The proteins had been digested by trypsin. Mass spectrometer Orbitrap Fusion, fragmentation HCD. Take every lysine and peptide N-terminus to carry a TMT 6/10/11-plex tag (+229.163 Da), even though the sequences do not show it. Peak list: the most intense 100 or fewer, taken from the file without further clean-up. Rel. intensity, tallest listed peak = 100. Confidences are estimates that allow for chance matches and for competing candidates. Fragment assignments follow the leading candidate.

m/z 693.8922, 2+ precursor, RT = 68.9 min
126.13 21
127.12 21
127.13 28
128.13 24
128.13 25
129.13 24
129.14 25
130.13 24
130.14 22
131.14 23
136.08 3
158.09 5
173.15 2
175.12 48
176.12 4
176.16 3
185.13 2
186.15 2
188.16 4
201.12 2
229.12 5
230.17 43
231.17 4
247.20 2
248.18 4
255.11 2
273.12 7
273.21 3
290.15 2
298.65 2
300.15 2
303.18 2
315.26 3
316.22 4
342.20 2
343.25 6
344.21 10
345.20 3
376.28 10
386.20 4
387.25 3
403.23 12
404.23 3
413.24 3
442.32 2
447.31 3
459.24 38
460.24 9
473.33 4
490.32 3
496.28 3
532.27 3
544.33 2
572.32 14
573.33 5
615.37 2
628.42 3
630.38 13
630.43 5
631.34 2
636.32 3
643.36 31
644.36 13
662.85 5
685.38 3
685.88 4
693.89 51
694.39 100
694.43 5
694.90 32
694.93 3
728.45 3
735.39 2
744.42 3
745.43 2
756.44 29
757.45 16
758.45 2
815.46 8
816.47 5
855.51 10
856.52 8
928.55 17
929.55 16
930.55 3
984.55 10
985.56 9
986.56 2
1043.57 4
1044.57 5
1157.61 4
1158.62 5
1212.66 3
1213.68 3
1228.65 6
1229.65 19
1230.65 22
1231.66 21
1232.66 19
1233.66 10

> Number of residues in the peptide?
10 residues in total.

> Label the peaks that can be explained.
175.12 [y_1], 290.15 [y_2], 403.23 [y_3], 532.27 [y_4], 631.34 [y_5], 744.42 [y_6], 815.46 [y_7], 928.55 [y_8], 1043.57 [y_9], 344.21 [b_1], 459.24 [b_2], 572.32 [b_3], 643.36 [b_4], 756.44 [b_5], 855.51 [b_6], 984.55 [b_7], 1212.66 [b_9], 158.09 [y_1-NH3], 273.12 [y_2-NH3], 386.20 [y_3-NH3], 316.22 [a_1], 544.33 [a_3], 615.37 [a_4], 728.45 [a_5], 685.38 [precursor-NH3²⁺], 693.89 [precursor²⁺], 185.13 [internal IA], 201.12 [internal DI-CO], 229.12 [internal DI], 300.15 [internal DIA], 342.20 [internal LVE], 413.24 [internal DIAL], 230.17 [whole tag], 126.13 [reporter], 127.12 [reporter], 127.13 [reporter], 128.13 [reporter], 128.13 [reporter], 129.13 [reporter], 129.14 [reporter], 130.13 [reporter], 130.14 [reporter], 131.14 [reporter], 176.12 [y_1 isotope], 231.17 [whole tag isotope], 404.23 [y_3 isotope], 460.24 [b_2 isotope], 573.33 [b_3 isotope], 644.36 [b_4 isotope], 685.88 [precursor-NH3²⁺ isotope], 745.43 [y_6 isotope], 757.45 [b_5 isotope], 758.45 [b_5 2nd isotope], 816.47 [y_7 isotope], 856.52 [b_6 isotope], 929.55 [y_8 isotope], 930.55 [y_8 2nd isotope], 985.56 [b_7 isotope], 986.56 [b_7 2nd isotope], 1044.57 [y_9 isotope]

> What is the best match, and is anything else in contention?
NDIALVELDR
Conf.: almost certain, 99%

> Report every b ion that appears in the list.
b1, b2, b3, b4, b5, b6, b7 and b9.

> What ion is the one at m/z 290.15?
Peak at m/z 290.15, assigned y_2: the last 2 residues (DR), charge 1+.

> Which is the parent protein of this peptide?
GH06673p (c-SP48, Q9W1X6), residues 214 to 223.